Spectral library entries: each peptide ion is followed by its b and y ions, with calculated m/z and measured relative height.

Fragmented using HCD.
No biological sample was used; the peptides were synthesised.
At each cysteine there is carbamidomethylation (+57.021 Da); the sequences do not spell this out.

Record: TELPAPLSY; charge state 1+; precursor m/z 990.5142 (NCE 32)
760.424	6 <y7>
722.408	1 <b7>
647.340	30 <y6>
609.324	3 <b6>
550.287	7 <y5>
512.271	5 <b5>
479.250	100 <y4>
441.234	9 <b4>
382.197	5 <y3>
344.182	13 <b3>
269.113	16 <y2>
231.098	25 <b2>
182.081	2 <y1>

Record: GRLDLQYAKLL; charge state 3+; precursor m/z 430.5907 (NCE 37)
683.383	8 <b6>
607.381	2 <y5>
555.325	17 <b5>
444.318	6 <y4>
442.241	100 <b4>
373.281	8 <y3>
327.214	4 <b3>
245.186	3 <y2>
221.624	1 <b4++>
214.130	8 <b2>
132.102	3 <y1>

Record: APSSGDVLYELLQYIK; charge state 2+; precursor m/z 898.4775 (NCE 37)
1182.677	46 <y9>
1132.552	18 <b11>
1069.593	45 <y8>
1019.468	19 <b10>
906.529	25 <y7>
777.487	20 <y6>
727.362	20 <b8>
664.403	47 <y5>
614.278	17 <b7>
551.319	64 <y4>
515.210	25 <b6>
423.260	66 <y3>
260.197	50 <y2>
256.129	23 <b3>
169.097	100 <b2>
147.113	77 <y1>